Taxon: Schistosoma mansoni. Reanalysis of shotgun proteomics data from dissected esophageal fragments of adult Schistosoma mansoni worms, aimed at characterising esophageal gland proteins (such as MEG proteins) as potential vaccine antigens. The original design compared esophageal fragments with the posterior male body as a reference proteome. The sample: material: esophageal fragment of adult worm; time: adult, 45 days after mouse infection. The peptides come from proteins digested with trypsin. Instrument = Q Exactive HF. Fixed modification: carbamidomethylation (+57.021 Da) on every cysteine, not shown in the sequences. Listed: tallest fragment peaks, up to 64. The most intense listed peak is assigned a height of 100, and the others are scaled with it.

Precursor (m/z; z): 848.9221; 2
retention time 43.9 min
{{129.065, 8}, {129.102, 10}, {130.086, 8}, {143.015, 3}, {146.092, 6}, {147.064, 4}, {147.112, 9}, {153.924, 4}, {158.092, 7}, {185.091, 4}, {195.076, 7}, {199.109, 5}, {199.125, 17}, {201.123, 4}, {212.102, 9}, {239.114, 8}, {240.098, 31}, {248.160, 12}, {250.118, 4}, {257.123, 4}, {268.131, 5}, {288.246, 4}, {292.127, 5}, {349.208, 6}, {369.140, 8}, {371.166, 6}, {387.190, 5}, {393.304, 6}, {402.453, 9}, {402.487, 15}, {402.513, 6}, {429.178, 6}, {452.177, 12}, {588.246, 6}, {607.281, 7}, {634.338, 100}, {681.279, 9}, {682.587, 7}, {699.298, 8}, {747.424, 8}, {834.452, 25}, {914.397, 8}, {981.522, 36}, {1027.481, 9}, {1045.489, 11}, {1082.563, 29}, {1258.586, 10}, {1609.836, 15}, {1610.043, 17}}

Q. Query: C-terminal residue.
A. The residue is lysine (K).

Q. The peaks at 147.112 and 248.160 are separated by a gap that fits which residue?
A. Observed 101.048, residue mass 101.048, matched to threonine (T).

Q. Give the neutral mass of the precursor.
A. Neutral mass: 1695.830 Da; formula: (m/z − 1.00728) × 2.

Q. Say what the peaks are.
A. y1-H2O at 129.102; y1-NH3 at 130.086; y1 at 147.112; PS internal at 185.091; SL internal at 201.123; b2-H2O at 239.114; b2-NH3 at 240.098; y2 at 248.160; b2 at 257.123; y3 at 349.208; b3-NH3 at 369.140; y6 at 634.338; b6-NH3 at 699.298; y7 at 747.424; y8 at 834.452; y9 at 981.522; b9-H2O at 1045.489; y10 at 1082.563

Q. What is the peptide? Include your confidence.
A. QQETQTFSLPSTTTK
P(correct): 99%

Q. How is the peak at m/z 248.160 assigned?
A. That's y2 at m/z 248.160, in other words the last 2 residues (TK), charge 1+.